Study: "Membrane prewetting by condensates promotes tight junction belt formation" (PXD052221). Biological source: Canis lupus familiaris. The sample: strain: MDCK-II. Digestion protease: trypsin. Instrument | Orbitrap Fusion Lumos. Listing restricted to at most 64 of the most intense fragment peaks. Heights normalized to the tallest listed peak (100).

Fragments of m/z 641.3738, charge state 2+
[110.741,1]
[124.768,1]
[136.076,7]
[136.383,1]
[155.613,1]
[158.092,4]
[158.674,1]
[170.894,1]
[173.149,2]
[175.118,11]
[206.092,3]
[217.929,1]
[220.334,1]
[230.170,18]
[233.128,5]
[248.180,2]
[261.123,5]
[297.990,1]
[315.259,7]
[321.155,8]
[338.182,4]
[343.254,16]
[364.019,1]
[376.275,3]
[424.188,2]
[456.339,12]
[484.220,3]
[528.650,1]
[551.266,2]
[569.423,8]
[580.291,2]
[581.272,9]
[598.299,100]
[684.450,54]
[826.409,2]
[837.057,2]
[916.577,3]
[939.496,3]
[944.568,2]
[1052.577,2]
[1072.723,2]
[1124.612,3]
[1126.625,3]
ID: (tmt)-LLLDPYYR (moderate) / (tmt)-ILLDPYYR (very weak)
These differ only by I and L, which have the same mass.
Explained peaks, assuming the first: 175.118: y1; 338.182: y2; 598.299: y4; 826.409: y6; 939.496: y7; 343.254: b1; 456.339: b2; 569.423: b3; 684.450: b4; 944.568: b6; 158.092: y1-17; 321.155: y2-17; 484.220: y3-17; 580.291: y4-18; 581.272: y4-17; 315.259: a1; 916.577: a6; 233.128: internal PY-28; 261.123: internal PY; 424.188: internal PYY; 136.076: imm Y; 230.170: intact tag